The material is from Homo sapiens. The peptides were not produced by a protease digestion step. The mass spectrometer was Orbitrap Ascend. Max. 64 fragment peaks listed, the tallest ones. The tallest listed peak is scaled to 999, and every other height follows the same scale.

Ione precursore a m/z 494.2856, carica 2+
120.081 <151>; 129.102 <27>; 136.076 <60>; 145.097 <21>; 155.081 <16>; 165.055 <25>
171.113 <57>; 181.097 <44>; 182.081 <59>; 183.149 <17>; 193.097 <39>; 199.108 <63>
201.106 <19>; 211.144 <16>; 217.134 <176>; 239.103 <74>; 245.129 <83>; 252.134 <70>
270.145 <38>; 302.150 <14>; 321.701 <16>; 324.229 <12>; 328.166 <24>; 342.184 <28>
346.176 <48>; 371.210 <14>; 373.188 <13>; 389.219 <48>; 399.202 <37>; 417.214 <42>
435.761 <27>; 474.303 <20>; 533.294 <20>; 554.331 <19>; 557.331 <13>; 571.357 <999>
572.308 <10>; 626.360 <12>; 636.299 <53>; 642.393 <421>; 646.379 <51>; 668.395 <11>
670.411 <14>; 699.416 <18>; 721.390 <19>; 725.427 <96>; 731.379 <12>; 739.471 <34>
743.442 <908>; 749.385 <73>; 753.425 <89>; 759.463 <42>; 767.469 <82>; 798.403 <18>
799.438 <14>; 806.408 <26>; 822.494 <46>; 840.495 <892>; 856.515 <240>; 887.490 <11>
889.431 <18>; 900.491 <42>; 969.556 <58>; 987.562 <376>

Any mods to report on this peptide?
No reportable modification.

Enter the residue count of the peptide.
9 residues long.

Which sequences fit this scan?
FPTAPTRVV (very strong)

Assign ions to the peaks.
120.081,imm F
171.113,int PT-CO
181.097,int PT-H2O
199.108,int PT
217.134,a2
245.129,b2
252.134,int PTA-H2O
270.145,int PTA
321.701,y6^2
328.166,b3-H2O
346.176,b3
389.219,a4
399.202,b4-H2O
417.214,b4
474.303,y4
554.331,y5-NH3
571.357,y5
642.393,y6
725.427,y7-H2O
743.442,y7
840.495,y8
987.562,parent

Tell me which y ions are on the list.
y4, y5, y6, y7 and y8.

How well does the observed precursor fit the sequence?
Calc. m/z 494.2847, error +1.8 ppm.